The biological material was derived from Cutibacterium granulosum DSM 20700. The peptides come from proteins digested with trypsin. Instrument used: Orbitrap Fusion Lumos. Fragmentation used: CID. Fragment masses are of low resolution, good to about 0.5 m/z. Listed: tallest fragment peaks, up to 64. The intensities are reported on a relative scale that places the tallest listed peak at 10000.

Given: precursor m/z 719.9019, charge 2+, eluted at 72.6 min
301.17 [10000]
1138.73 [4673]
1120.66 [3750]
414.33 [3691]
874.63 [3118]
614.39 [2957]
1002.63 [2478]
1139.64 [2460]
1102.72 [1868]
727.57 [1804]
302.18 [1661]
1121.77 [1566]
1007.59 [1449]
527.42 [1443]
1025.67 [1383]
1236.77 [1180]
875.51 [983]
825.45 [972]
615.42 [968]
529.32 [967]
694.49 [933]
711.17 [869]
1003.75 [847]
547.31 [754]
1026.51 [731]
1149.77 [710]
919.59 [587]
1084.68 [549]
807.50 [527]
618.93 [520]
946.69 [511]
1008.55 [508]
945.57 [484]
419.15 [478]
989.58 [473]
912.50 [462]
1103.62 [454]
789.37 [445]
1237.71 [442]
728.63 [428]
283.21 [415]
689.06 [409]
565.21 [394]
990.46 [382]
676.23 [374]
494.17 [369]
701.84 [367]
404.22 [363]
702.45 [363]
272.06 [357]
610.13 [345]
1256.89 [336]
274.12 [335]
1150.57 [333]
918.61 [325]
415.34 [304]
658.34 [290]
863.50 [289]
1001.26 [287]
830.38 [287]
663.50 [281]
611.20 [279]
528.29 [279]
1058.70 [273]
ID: TTSFGAFISLLPGK [0.99]
Modified residues: none; Formula: C68H107N15O19; Error: +1.7 ppm; Share of listed intensity explained: 80%; Bonds covered: 10 of 13; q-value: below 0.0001; Organism: Cutibacterium granulosum; Measured neutral mass: 1437.789 Da; Order taken from the database: P12-K14
Fragment matches:
301.17 [10000] y3
1138.73 [4673] b11
1120.66 [3750] b11-H2O
414.33 [3691] y4
874.63 [3118] y8
614.39 [2957] y6
1002.63 [2478] y10
1139.64 [2460] b11 iso1
1102.72 [1868] none
727.57 [1804] y7
302.18 [1661] none
1121.77 [1566] b11-H2O iso1
1007.59 [1449] b10-H2O
527.42 [1443] y5
1025.67 [1383] b10
1236.77 [1180] y12
875.51 [983] y8 iso1
825.45 [972] b8
615.42 [968] y6 iso1
529.32 [967] none
694.49 [933] b7-H2O
711.17 [869] precursor-H2O(2+)
1003.75 [847] y10 iso1
547.31 [754] b6-H2O
1026.51 [731] b10 iso1
1149.77 [710] y11
919.59 [587] none
1084.68 [549] none
807.50 [527] b8-H2O
618.93 [520] y12(2+)
946.69 [511] none
1008.55 [508] b10-H2O iso1
945.57 [484] y9
419.15 [478] none
989.58 [473] none
912.50 [462] b9
1103.62 [454] none
789.37 [445] none
1237.71 [442] y12 iso1
728.63 [428] y7 iso1
283.21 [415] y3-H2O
689.06 [409] none
565.21 [394] b6
990.46 [382] none
676.23 [374] none
494.17 [369] b5
701.84 [367] none
404.22 [363] none
702.45 [363] none
272.06 [357] none
610.13 [345] none
1256.89 [336] none
274.12 [335] none
1150.57 [333] y11 iso1
918.61 [325] none
415.34 [304] y4 iso1
658.34 [290] none
863.50 [289] none
1001.26 [287] none
830.38 [287] none
663.50 [281] none
611.20 [279] none
528.29 [279] y5 iso1
1058.70 [273] none